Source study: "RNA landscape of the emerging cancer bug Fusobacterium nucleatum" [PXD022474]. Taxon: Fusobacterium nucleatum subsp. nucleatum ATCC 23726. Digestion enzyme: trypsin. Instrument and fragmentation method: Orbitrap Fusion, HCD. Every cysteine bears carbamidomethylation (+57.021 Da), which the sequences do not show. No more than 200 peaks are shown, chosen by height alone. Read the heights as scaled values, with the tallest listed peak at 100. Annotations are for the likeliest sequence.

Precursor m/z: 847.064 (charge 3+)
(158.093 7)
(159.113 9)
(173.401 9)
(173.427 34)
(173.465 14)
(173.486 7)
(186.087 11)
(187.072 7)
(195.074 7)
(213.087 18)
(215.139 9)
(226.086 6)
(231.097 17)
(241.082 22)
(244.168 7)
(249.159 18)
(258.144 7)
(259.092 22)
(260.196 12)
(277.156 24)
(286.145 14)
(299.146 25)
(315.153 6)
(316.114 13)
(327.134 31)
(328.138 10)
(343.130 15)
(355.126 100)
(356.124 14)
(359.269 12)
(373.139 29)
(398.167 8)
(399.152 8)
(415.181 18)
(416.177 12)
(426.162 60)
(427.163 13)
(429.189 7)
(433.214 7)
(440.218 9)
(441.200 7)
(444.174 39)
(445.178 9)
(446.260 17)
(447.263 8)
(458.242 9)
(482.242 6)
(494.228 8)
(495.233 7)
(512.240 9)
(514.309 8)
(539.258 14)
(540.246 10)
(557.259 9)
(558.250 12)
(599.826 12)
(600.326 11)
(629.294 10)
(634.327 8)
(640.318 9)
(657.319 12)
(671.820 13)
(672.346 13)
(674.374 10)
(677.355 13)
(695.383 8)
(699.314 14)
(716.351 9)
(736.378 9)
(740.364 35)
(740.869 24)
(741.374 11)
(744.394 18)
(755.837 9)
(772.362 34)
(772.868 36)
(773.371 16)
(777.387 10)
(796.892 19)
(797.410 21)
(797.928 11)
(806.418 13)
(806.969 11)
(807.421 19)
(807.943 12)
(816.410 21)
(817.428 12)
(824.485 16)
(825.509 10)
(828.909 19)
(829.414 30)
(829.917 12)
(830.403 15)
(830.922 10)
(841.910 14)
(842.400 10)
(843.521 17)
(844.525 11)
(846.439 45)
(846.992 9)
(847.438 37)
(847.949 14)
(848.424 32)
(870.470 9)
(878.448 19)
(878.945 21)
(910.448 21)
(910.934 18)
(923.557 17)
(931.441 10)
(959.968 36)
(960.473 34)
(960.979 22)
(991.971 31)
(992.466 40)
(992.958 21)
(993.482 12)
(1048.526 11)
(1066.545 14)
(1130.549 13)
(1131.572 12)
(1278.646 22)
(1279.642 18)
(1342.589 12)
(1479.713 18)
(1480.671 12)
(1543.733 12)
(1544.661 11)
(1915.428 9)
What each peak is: 260.196: y(2) +LK, 359.269: y(3) +V, 1130.549: y(9), 671.820: y(11)++ +PD, 1543.733: y(14) +GGS, 772.362: y(14)++, 828.909: y(15)++ +L, 910.448: y(16)++ +Y, 991.971: y(17)++ +Y, 1048.526: y(18)++ +I, 259.092: b(2) +EE, 373.139: b(3) +N, 444.174: b(4) +A, 557.259: b(5) +I, 1278.646: y(11)-CH4SO, 740.364: y(14)-CH4SO++, 959.968: y(17)-CH4SO++, 241.082: b(2)-H2O, 355.126: b(3)-H2O, 426.162: b(4)-H2O, 539.258: b(5)-H2O, 231.097: a(2), 416.177: a(4), 440.218: IYY internal, 427.163: b(4)-H2O 13C, 445.178: b(4) 13C, 740.869: y(14)-CH4SO++ 13C, 741.374: y(14)-CH4SO++ 13C2, 772.868: y(14)++ 13C, 773.371: y(14)++ 13C2, 829.414: y(15)++ 13C, 829.917: y(15)++ 13C2, 960.473: y(17)-CH4SO++ 13C, 960.979: y(17)-CH4SO++ 13C2, 992.466: y(17)++ 13C, 1279.642: y(11)-CH4SO 13C
Likeliest peptide: EENAIYYLGGSPDSEHM(ox)RDVLK
Chance of being right: 99%
Elemental formula: C109H167N29O39S | Calculated monoisotopic mass: 2538.1697 Da | Cleavages seen: 11 of 21 | Protein match: Cyclically-permuted mutarotase family protein (HMPREF0397_0509, D5RBC4) | Location: 120-141 | Species: Fusobacterium nucleatum